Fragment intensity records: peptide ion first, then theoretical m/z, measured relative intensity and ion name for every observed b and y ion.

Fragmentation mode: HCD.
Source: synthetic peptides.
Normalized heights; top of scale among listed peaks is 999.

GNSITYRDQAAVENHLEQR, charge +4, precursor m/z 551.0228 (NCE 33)
172.072: 250 = b2
175.119: 90 = y1
259.104: 160 = b3
303.178: 290 = y2
309.154: 160 = y7³⁺
341.685: 160 = y5²⁺
372.188: 20 = b4
398.707: 130 = y6²⁺
432.220: 210 = y3
454.217: 50 = b8²⁺
463.228: 80 = y7²⁺
512.762: 100 = y8²⁺
522.597: 50 = y13³⁺
545.304: 390 = y4
548.281: 110 = y9²⁺
576.952: 240 = y14³⁺
583.799: 60 = y10²⁺
589.283: 10 = b11²⁺
610.634: 999 = y15³⁺
648.329: 210 = y16³⁺
677.340: 310 = y17³⁺
682.363: 170 = y5
705.342: 60 = y12²⁺
796.406: 170 = y6
864.924: 20 = y14²⁺
907.427: 80 = b8
915.448: 80 = y15²⁺
925.449: 180 = y7
1024.517: 60 = y8
1035.485: 40 = b9
1095.554: 20 = y9

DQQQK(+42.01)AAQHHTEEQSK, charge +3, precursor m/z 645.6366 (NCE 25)
234.145: 20 = y2
244.093: 440 = b2
372.151: 130 = b3
429.701: 50 = y7²⁺
491.246: 20 = y4
498.231: 100 = y8²⁺
500.210: 80 = b4
562.260: 60 = y9²⁺
597.779: 300 = y10²⁺
620.289: 30 = y5
633.297: 529 = y11²⁺
670.315: 110 = b5
718.350: 579 = y12²⁺
722.832: 30 = b12²⁺
741.353: 30 = b6
782.379: 579 = y13²⁺
787.353: 20 = b13²⁺
812.390: 20 = b7
846.408: 999 = y14²⁺
851.382: 60 = b14²⁺

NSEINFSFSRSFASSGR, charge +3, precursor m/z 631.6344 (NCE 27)
202.082: 280 = b2
331.125: 210 = b3
406.204: 20 = y4
434.225: 30 = y8²⁺
444.209: 40 = b4
477.242: 60 = y5
477.741: 50 = y9²⁺
551.275: 90 = y10²⁺
594.791: 320 = y11²⁺
668.326: 310 = y12²⁺
711.342: 20 = y7
725.347: 999 = y13²⁺
781.889: 809 = y14²⁺
846.410: 629 = y15²⁺
889.926: 130 = y16²⁺

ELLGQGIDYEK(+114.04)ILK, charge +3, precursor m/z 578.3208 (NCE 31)
147.113: 420 = y1
243.134: 340 = b2
260.197: 250 = y2
308.213: 20 = y4²⁺
372.734: 10 = y5²⁺
373.281: 190 = y3
413.239: 30 = b4
454.266: 130 = y6²⁺
511.779: 160 = y7²⁺
541.298: 20 = b5
568.322: 80 = y8²⁺
596.832: 350 = y9²⁺
598.320: 80 = b6
615.419: 330 = y4
660.862: 160 = y10²⁺
689.372: 829 = y11²⁺
744.461: 360 = y5
745.914: 500 = y12²⁺
802.456: 20 = y13²⁺
826.430: 30 = b8
907.525: 380 = y6
989.494: 10 = b9
1022.552: 999 = y7
1118.536: 50 = b10
1135.636: 100 = y8
1192.657: 370 = y9
1377.737: 10 = y11

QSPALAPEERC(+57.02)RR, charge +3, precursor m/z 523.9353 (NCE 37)
175.119: 999 = y1
216.098: 230 = b2
324.180: 70 = y4²⁺
388.701: 160 = y5²⁺
501.749: 390 = y7²⁺
537.267: 430 = y8²⁺
593.809: 549 = y9²⁺
629.328: 679 = y10²⁺
677.854: 749 = y11²⁺
721.370: 80 = y12²⁺

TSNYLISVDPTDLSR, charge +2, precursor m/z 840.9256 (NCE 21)
175.119: 20 = y1
262.151: 40 = y2
303.130: 60 = b3
375.235: 20 = y3
466.193: 190 = b4
490.262: 10 = y4
579.277: 360 = b5
591.310: 30 = y5
688.362: 280 = y6
692.361: 360 = b6
746.886: 30 = y13²⁺
779.393: 70 = b7
803.389: 599 = y7
878.462: 70 = b8
902.458: 200 = y8
989.490: 999 = y9
993.489: 60 = b9
1102.574: 500 = y10
1215.658: 170 = y11
1378.721: 30 = y12

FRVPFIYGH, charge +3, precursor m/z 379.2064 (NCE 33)
156.077: 999 = y1
202.126: 30 = b3²⁺
213.098: 709 = y2
245.126: 30 = y4²⁺
250.653: 30 = b4²⁺
304.177: 519 = b2
376.162: 460 = y3
403.245: 879 = b3
489.246: 130 = y4
500.298: 30 = b4
636.314: 20 = y5
647.366: 430 = b5

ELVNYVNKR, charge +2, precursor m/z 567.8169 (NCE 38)
175.119: 320 = y1
243.134: 440 = b2
303.214: 80 = y2
340.198: 60 = y5²⁺
342.202: 30 = b3
397.219: 80 = y6²⁺
417.257: 230 = y3
446.754: 60 = y7²⁺
503.296: 10 = y8²⁺
516.325: 410 = y4
619.309: 10 = b5
679.389: 490 = y5
793.432: 999 = y6
892.500: 500 = y7
1005.584: 20 = y8